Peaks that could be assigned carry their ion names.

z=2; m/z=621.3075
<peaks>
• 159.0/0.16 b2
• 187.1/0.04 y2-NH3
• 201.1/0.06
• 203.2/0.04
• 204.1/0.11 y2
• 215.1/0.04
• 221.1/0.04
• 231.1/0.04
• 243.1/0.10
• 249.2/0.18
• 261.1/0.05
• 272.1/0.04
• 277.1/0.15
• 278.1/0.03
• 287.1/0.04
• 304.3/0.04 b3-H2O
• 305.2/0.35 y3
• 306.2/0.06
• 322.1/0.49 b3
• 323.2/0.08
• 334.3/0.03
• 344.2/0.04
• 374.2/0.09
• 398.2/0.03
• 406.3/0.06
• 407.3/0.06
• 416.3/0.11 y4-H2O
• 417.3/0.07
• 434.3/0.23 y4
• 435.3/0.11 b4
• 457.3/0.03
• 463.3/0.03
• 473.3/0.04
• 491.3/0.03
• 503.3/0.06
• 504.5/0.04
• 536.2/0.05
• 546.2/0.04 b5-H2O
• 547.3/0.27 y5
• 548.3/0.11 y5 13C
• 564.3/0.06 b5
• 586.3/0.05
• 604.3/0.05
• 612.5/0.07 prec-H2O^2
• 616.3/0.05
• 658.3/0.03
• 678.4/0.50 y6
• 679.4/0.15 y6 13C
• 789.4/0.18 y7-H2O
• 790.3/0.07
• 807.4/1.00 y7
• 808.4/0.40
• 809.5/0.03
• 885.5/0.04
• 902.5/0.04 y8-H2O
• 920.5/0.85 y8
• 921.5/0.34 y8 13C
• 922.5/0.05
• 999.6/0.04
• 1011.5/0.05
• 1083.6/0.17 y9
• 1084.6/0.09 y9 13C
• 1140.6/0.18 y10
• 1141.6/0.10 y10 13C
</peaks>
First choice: TGYLEMLETGK [confident]
Modifications: none | Chemical formula: C54H88N12O19S | Theoretical neutral mass: 1240.6009 Da | Bond coverage: 9 of 10 | Neutral mass: 1240.600 Da | Order taken from the database: G10-K11

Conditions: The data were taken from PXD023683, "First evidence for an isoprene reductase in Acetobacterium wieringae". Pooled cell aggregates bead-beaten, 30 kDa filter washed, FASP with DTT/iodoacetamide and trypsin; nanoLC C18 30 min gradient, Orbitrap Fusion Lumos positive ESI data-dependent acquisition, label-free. Sample conditions: organism: enrichment culture (Acetobacterium wieringae and Comamonas sp.); material: cells; medium: H2/bicarbonate minimal medium; treatment: no isoprene; time: 10 days. Protease used: trypsin. Fragmentation by HCD; spectra measured on Orbitrap Fusion Lumos. Expect fragment mass errors of up to 0.5 m/z.